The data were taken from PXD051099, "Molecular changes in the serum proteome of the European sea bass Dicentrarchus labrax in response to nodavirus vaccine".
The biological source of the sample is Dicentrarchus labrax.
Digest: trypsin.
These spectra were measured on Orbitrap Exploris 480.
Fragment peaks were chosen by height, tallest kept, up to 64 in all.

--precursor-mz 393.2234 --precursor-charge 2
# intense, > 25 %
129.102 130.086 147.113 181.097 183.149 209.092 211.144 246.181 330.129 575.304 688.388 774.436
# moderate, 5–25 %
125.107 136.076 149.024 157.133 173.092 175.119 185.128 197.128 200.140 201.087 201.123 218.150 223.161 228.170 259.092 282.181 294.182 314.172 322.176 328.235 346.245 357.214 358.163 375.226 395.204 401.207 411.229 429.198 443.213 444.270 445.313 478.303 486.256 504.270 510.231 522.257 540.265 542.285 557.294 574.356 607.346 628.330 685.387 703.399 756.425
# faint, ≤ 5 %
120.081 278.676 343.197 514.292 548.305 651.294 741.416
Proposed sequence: PLAEEVK
Assignment confidence: 0.99
Mass error: -1.0 ppm
Intensity explained: 51%
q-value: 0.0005
Species: Dicentrarchus labrax
Observed mass: 784.432 Da
Specificity: one end was not made by the enzyme
Order taken from the database: none
Matched peaks: y1 147.113 | y2 246.181 | y3 375.226 | y4 504.270 | y5 575.304 | y6 688.388 | b2 211.144 | b3 282.181 | b5 540.265 | y1-H2O 129.102 | y1-NH3 130.086 | y2-H2O 228.170 | y3-H2O 357.214 | y4-H2O 486.256 | y5-H2O 557.294 | b5-H2O 522.257 | a2 183.149 | int(LAE) 314.172 | int(AEE) 330.129 | int(EEV) 358.163 | int(AEEV) 429.198 | int(LAEE) 443.213